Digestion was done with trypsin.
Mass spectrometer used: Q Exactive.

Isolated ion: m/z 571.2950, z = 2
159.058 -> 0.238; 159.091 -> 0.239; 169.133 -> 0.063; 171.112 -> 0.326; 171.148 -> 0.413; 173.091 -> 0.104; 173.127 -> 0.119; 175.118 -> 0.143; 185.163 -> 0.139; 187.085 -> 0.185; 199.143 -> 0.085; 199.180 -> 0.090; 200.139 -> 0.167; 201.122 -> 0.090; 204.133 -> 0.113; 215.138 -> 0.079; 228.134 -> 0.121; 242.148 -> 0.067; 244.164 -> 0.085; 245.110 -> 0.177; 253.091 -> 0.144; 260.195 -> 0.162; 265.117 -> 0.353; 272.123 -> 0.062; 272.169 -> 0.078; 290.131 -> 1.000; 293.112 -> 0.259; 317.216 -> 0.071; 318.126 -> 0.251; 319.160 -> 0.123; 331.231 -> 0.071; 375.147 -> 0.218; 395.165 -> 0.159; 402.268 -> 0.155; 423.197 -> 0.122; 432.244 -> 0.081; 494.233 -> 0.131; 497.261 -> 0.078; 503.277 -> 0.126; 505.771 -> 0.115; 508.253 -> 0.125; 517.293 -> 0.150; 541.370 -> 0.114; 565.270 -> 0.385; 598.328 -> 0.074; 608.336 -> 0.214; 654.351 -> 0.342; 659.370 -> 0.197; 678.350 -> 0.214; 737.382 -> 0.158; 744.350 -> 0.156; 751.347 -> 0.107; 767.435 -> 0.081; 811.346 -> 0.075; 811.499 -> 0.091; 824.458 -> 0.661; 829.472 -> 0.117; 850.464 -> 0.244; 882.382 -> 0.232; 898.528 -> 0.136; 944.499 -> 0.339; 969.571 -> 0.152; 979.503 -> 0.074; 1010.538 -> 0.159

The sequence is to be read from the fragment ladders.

Precursor at m/z 571.2950 and 2+, hence neutral mass 1140.575 Da.

y ions in order from the C-terminus, measured from water plus a proton (19.018):
y2 260.195: +241.177 = a gap (could be K + L/I, in either order)
y3 331.231: +71.036 = A
y4 402.268: +71.037 = A
y5 517.293: +115.025 = D
y6 654.351: +137.058 = H
y7 767.435: +113.084 = L/I
y8 824.458: +57.023 = G
y9 1010.538: +186.080 = W
MH+ minus the last y ion: 131.04 = M

b series (read from the N-terminus; start 1.007, a proton):
b2 318.126: +317.119 = a gap (could be M + W, in either order)
b3 375.147: +57.021 = G
b? 811.346: +436.199 = a stretch of undetermined residues
b? 882.382: +71.036 = A
Between the last b ion and the whole peptide (MH+ - H2O): 241.19 = a gap (could be K + L/I, in either order)

From these steps alone: MWGLHDAA(241.177 Da). Read L as L or I.

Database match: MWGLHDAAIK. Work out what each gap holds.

241.177 Da is IK, whose residues add up to 241.179.
Total: 1140.575 Da calculated, 1140.575 Da from the precursor.

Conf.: 0.99
Peaks accounted for: 290.131 -> a2, 824.458 -> y8, 654.351 -> y6, 318.126 -> b2, 159.091 -> immonium W, 882.382 -> b8, 375.147 -> b3, 260.195 -> y2, 395.165 -> int HDAA, 1010.538 -> y9, 402.268 -> y4, 517.293 -> y5, 423.197 -> int GLHD, 505.771 -> y9^2, 767.435 -> y7, 497.261 -> y9-17^2, 811.346 -> b7, 331.231 -> y3